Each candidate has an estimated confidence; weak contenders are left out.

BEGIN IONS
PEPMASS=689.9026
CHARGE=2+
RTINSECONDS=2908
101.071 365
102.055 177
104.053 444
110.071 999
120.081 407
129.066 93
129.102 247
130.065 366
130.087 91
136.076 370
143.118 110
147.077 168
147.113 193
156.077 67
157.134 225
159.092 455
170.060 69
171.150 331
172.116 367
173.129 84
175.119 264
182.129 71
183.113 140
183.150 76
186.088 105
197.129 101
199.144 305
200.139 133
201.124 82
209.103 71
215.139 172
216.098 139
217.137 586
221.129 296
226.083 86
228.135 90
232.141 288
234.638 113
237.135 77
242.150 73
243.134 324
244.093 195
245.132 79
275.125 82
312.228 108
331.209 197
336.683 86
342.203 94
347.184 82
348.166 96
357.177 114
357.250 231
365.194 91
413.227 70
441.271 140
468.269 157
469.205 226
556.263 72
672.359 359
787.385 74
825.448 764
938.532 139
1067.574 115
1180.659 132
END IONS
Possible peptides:
1. VVIEIPANADPIK | 99%
Mods: none
Chemical formula: C63H107N15O19
Mass error: +2.8 ppm
Share of listed intensity explained: 26%
Cleavages seen: 6 of 12
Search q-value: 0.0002
Termini: one end was not made by the enzyme
Assignments: y1 (147.113); y3 (357.250); y8 (825.448); y8²⁺ (413.227); y9 (938.532); y10 (1067.574); y11 (1180.659); b2 (199.144); b3 (312.228); b4 (441.271); y1-H2O (129.102); y1-NH3 (130.087); a2 (171.150); internal VIE (342.203); internal PANAD (469.205); Imm-E (102.055)

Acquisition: Digestion enzyme: trypsin. Fragmented using HCD.